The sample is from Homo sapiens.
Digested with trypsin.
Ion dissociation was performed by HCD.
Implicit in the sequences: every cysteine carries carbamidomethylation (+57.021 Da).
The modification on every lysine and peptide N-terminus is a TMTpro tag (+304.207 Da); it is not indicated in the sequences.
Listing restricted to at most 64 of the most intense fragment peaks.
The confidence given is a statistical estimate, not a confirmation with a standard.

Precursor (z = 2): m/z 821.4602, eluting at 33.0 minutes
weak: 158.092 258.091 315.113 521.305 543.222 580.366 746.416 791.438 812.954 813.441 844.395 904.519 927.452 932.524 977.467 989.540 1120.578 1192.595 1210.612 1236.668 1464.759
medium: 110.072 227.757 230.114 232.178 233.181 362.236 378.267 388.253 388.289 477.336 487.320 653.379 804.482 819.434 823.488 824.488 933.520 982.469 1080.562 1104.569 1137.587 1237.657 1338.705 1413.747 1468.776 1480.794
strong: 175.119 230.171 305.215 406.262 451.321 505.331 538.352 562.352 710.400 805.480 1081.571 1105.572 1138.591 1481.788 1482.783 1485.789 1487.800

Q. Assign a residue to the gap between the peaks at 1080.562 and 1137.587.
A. Taking the difference yields 57.025, in agreement with glycine (G), residue mass 57.021.

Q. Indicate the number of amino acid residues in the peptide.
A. 10 amino acid residues.

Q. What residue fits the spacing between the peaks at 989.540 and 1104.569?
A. That is a gap of 115.029, so it matches aspartate (D) (residue mass 115.027).

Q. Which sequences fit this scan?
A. TVGPCLGDSK
Confidence: confident
Not ruled out: none

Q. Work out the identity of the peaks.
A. 305.22 (tag ion); 315.11 (int. GPC); 378.27 (a1); 406.26 (b1); 451.32 (y1); 477.34 (a2); 487.32 (b2-18); 505.33 (b2); 538.35 (y2); 543.22 (int. PCLGD); 562.35 (b3); 653.38 (y3); 710.40 (y4); 791.44 (a5); 805.48 (y5-18); 812.95 (p-17(2+)); 819.43 (b5); 823.49 (y5); 904.52 (a6); 932.52 (b6); 989.54 (b7); 1080.56 (y7); 1104.57 (b8); 1137.59 (y8); 1236.67 (y9)

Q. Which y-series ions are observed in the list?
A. y1, y2, y3, y4, y5, y7, y8 and y9.